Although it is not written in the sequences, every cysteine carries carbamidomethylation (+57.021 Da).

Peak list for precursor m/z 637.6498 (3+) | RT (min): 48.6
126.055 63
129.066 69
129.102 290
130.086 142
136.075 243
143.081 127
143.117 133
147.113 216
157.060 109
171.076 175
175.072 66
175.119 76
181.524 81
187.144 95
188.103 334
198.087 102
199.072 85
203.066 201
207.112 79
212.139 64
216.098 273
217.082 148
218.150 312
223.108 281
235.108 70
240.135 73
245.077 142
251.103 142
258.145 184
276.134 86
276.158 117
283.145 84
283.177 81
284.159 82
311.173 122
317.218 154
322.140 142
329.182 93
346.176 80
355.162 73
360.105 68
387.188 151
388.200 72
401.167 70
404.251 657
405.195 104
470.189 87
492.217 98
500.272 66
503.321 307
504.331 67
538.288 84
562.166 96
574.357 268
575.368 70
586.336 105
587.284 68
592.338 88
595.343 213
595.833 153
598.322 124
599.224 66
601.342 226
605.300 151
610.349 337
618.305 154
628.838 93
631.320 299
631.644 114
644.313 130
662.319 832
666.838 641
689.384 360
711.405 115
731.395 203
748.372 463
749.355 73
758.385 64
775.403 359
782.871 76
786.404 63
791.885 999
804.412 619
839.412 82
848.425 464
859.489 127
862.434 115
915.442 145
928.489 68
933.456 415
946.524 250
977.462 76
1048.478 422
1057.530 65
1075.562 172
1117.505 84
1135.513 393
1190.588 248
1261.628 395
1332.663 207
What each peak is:
ion	m/z
y1	147.113
y2	276.158
y3	405.195
y5	618.305
y6	731.395
y7	859.489
y8	946.524
y9	1075.562
y9^2	538.288
y10	1190.588
y11	1261.628
y11^2	631.320
y12	1332.663
y12^2	666.838
y13^2	748.372
y14^2	791.885
y15^2	848.425
b2	216.098
b3	329.182
y1-H2O	129.102
y1-NH3	130.086
y2-H2O	258.145
y3-H2O	387.188
y10-NH3^2	587.284
y14-H2O^2	782.871
y15-H2O^2	839.412
b2-H2O	198.087
b2-NH3	199.072
b3-H2O	311.173
a2	188.103
precursor-H2O^3	631.644
internal-SYA	322.140
immonium Y	136.075
Sequence: NTLSYAADESKLNVEEK
Chance of being right: 99%
Formula: C81H131N21O32; Error: +0.3 ppm; Intensity explained: 41%; Backbone bonds with an ion: 14 of 16; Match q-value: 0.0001; Precursor neutral mass: 1909.928 Da; Residues the ladder does not order: N1-T2, N13-V14
Likely co-fragmented peptide: M(+15.99)KSELGLSDEDDAVSVAK/3 at m/z 637.31, with y2 218.150, y3 317.218, y4 404.251, b4 492.217, y5 503.321, y6 574.357, b5 605.300, b6 662.319, y7 689.384, b7 775.403, y8 804.412, b8 862.434, y9 933.456, b9 977.462, y10 1048.478, y11 1135.513

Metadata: The biological material was derived from Lathyrus oleraceus. The study asks how lipids move from the chloroplast envelope to the thylakoid membrane, testing for direct membrane contacts. Pea chloroplast membranes were split into inner envelope and thylakoid fractions and then separated on continuous sucrose gradients. Serial gradient fractions were profiled by proteomics to find proteins enriched in an intermediate-density membrane population. Recorded for this sample: material: chloroplast membrane fraction; extract: sucrose gradient membrane fraction, in-gel tryptic digest. The peptides come from proteins digested with trypsin. Acquired on Orbitrap Eclipse.